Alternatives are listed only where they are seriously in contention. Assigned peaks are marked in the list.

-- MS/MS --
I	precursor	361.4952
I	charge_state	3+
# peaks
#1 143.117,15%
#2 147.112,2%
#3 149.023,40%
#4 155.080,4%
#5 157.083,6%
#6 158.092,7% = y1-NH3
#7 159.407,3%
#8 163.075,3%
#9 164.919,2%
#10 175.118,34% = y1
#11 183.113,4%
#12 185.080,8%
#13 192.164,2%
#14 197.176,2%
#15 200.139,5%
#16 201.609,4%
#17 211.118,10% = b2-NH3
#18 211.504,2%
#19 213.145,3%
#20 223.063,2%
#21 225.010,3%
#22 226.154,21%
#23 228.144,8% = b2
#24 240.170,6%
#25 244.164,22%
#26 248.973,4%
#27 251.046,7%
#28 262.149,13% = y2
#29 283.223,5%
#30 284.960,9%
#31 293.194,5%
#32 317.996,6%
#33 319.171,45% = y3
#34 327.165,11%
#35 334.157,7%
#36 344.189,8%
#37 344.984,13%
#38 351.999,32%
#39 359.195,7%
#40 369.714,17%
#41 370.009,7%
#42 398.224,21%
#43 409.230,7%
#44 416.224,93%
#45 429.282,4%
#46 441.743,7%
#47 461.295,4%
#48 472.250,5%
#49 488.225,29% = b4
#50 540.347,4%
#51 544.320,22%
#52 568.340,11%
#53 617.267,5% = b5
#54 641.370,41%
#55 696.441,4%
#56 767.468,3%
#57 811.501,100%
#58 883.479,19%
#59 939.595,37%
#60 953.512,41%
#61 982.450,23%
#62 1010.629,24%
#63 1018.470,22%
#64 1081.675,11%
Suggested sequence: ARMEEM(ox)GSR
Conf.: confident, 99%
Other contenders: nothing close
PTMs: oxidation on M6
Share of listed intensity explained: 16%
Cleavages seen: 6 of 8
Protein: Apolipoprotein E (APOE, P02649)
Protein positions: 234-242
Protein's organism: Homo sapiens
Neutral mass: 1081.464 Da
Order not fixed by the main ion series: A1-R2, M3-E4

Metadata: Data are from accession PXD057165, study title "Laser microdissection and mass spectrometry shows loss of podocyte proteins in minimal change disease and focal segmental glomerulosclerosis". The biological material was derived from Homo sapiens. Recorded for this sample: material: kidney glomeruli (laser-microdissected, FFPE biopsy); clinical group: membranous nephropathy. The digesting enzyme was trypsin. Data were collected on Q Exactive.